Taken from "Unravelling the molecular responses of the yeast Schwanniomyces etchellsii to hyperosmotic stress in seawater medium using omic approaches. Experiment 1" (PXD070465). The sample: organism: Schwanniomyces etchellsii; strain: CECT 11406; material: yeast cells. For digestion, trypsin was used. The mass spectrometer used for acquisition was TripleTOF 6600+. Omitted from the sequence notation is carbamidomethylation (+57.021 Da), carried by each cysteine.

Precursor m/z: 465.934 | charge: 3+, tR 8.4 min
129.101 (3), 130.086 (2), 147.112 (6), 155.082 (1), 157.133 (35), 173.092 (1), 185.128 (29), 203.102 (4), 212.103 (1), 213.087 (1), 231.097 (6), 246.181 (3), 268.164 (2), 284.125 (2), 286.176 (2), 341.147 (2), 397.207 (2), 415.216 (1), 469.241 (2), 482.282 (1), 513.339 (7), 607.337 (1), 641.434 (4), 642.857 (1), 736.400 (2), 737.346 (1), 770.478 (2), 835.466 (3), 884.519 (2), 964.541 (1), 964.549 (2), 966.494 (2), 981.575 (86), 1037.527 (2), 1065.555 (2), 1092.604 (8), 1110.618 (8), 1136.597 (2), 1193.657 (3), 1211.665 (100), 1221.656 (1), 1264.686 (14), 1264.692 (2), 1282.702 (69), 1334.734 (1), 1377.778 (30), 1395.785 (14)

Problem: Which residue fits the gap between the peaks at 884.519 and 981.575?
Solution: Gap 97.056: proline (P), residue mass 97.053.

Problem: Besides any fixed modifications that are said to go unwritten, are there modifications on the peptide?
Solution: None.

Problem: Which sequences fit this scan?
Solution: LATEPNEKPAVVK, secure, 99%

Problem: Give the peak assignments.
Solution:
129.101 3 y1-18
130.086 2 y1-17
147.112 6 y1
155.082 1 AT-18 internal
157.133 35 a2
173.092 1 AT internal
185.128 29 b2
203.102 4 TE-28 internal
212.103 1 PN internal
213.087 1 TE-18 internal
231.097 6 TE internal
246.181 3 y2
268.164 2 b3-18
284.125 2 none
286.176 2 b3
341.147 2 EPN internal
397.207 2 b4-18
415.216 1 b4
469.241 2 PNEK internal
482.282 1 y9-18^2
513.339 7 y5
607.337 1 none
641.434 4 y6
642.857 1 none
736.400 2 none
737.346 1 b7-18
770.478 2 y7
835.466 3 none
884.519 2 y8
964.541 1 none
964.549 2 y9-17
966.494 2 none
981.575 86 y9
1037.527 2 none
1065.555 2 none
1092.604 8 y10-18
1110.618 8 y10
1136.597 2 none
1193.657 3 y11-18
1211.665 100 y11
1221.656 1 none
1264.686 14 none
1264.692 2 y12-18
1282.702 69 y12
1334.734 1 none
1377.778 30 none
1395.785 14 parent

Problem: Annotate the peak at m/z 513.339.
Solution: The ion y5 gives the peak at m/z 513.339; it corresponds to the last 5 residues (PAVVK), charge 1+.

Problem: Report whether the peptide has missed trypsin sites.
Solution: Zero missed sites.